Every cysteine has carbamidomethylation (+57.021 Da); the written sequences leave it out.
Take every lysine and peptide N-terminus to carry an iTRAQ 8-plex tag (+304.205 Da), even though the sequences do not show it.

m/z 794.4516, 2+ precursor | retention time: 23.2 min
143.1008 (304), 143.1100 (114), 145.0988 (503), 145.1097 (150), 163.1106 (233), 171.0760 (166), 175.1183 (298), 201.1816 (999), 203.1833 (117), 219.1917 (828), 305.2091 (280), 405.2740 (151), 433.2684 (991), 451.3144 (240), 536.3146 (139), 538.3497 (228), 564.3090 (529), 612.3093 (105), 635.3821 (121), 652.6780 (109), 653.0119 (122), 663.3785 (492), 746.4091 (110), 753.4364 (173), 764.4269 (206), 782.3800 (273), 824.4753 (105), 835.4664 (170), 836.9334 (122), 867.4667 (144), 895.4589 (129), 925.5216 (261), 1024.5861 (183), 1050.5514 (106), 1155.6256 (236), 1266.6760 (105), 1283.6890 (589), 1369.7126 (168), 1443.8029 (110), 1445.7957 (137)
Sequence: QMVTASQSK
Certainty: 99%
Modifications: only the fixed ones; Formula: C53[13C]14H118N18[15N]2O21S; Precursor error: -1.6 ppm; Explained intensity: 45%; Backbone bonds with an ion: 7 of 8; Protein match: Peptidase M3A/M3B catalytic domain-containing protein (C7M84_019277, A0A3R7PE80); Position in protein: 227-235; Taxon: Penaeus vannamei; Order not fixed by the main ion series: S6-Q7
Fragment assignments: 305.21 cleaved tag; 405.27 a1; 433.27 b1; 451.31 y1; 536.31 a2; 538.35 y2; 564.31 b2; 635.38 a3; 663.38 b3; 746.41 b4-H2O; 753.44 y4; 764.43 b4; 824.48 y5; 835.47 b5; 925.52 y6; 1024.59 y7; 1050.55 b7; 1155.63 y8

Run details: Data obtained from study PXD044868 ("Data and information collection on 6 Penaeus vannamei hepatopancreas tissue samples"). The biological source of the sample is Penaeus vannamei. Conditions of this sample: material: hepatopancreas; treatment: white spot syndrome virus infection; time: 12 h post infection. Enzyme: trypsin. The experiment used Q Exactive HF as its mass spectrometer.